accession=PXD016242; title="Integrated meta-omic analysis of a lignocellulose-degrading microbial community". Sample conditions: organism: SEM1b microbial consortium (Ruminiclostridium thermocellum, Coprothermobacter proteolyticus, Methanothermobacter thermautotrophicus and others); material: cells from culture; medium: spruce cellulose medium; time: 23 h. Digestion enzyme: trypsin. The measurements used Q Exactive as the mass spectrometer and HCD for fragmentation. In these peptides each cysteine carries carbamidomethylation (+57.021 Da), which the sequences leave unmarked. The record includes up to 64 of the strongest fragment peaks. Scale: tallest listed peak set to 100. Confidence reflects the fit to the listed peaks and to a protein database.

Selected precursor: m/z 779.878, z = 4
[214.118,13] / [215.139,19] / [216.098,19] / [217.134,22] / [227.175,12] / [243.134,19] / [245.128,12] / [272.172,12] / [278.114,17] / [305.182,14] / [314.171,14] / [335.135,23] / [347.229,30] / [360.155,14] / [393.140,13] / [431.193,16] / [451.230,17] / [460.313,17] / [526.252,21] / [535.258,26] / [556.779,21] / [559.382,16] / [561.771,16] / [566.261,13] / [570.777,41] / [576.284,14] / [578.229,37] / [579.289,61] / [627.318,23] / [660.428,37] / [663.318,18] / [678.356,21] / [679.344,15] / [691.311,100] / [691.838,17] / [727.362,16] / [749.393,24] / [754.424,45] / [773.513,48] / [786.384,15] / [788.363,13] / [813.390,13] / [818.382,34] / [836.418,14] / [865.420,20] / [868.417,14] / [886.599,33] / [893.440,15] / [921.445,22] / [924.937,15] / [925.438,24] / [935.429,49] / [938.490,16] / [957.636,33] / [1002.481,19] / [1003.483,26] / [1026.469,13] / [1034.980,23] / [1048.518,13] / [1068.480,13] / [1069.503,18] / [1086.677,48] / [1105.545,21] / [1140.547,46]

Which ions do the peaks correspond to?
y3 at 305.182, int(GYN) at 335.135, b3 at 360.155, int(NDY) at 393.140, b4 at 431.193, y5 at 566.261, int(PFAM[+15.9949]L) at 576.284, b5 at 578.229, b6-CH4SO at 627.318, a6 at 663.318, y6 at 679.344, b6 at 691.311, y13-CH4SO^2 at 786.384, b7 at 788.363, y13^2 at 818.382, y7 at 865.420, y15^2 at 924.937, y15^2 isotope at 925.438, b8 at 935.429, y8-CH4SO at 938.490, y8 at 1002.481, y17-NH3^2 at 1026.469, y17^2 at 1034.980, b9 at 1048.518, b10 at 1105.545

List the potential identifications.
DPFAM[+15.9949]LPFIGYNVNDYLQHWLNM[+15.9949]GTK (99%)

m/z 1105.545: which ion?
Ion b10 is the peak at m/z 1105.545: the first 10 residues (DPFAMLPFIG), charge 1+.

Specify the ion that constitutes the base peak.
The ion b6 accounts for m/z 691.311: the first 6 residues (DPFAML), charge 1+.

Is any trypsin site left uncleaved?
The peptide contains none.